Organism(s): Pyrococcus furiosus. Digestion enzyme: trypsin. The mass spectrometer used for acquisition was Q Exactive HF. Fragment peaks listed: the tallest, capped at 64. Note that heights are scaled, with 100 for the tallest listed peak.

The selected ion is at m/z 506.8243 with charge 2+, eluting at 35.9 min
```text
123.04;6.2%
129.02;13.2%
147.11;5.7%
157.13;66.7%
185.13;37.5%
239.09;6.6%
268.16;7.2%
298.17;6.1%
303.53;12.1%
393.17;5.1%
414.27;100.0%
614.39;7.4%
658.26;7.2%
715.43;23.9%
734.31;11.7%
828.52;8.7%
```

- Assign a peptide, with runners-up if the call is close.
  ALLTTVPGIK [almost certain, 99%]

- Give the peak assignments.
  y1 = 147.11 | a2 = 157.13 | b2 = 185.13 | PGI internal = 268.16 | y4 = 414.27 | y6 = 614.39 | y7 = 715.43 | y8 = 828.52

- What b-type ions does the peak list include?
  b2.

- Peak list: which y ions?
  y1, y4, y6, y7 and y8.

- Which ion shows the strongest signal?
  The peak at m/z 414.27 is assigned to y4, which represents the last 4 residues (PGIK), charge 1+.

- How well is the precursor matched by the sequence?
  The calculated m/z is 506.8237, so the error is +1.2 ppm.